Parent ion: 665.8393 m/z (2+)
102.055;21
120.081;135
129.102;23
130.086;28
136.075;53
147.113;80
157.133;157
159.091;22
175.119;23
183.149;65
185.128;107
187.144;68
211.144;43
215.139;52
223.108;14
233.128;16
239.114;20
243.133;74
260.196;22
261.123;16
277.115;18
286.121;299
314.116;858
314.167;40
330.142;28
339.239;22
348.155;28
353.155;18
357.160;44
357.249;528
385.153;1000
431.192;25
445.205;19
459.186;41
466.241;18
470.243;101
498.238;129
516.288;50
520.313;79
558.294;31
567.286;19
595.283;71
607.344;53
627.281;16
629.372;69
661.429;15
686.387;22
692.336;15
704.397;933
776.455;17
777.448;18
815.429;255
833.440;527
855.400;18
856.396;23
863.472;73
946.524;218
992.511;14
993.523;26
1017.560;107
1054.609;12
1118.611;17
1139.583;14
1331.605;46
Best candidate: C(+39.99)GIAIEPSYPIK
Estimated confidence: moderate
Measured neutral mass: 1329.664 Da
Identified fragments:
- 147.113: y1 +K
- 260.196: y2 +I
- 357.249: y3 +P
- 520.313: y4 +Y
- 607.344: y5 +S
- 704.397: y6 +P
- 833.440: y7 +E
- 946.524: y8 +I
- 1017.560: y9 +A
- 314.116: b3 +C(+39.99)GI
- 385.153: b4 +A
- 498.238: b5 +I
- 627.281: b6 +E
- 129.102: y1-H2O
- 130.086: y1-NH3
- 339.239: y3-H2O
- 686.387: y6-H2O
- 815.429: y7-H2O
- 286.121: a3
- 357.160: a4
- 470.243: a5
- 157.133: internal IA-CO
- 183.149: internal PI-CO
- 185.128: internal IA
- 211.144: internal PI
- 215.139: internal IE-CO
- 233.128: internal YP-CO
- 243.133: internal IE
- 261.123: internal YP
- 330.142: internal PSY-H2O
- 348.155: internal PSY
- 445.205: internal PSYP
- 558.294: internal PSYPI
- 102.055: Imm-E
- 136.075: Imm-Y

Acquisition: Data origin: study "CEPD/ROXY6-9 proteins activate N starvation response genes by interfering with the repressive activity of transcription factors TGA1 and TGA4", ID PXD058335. Species: Arabidopsis thaliana. Cleaved with trypsin. Which instrument? Q Exactive HF. The software merged each recognised isotope cluster into one peak at charge 1.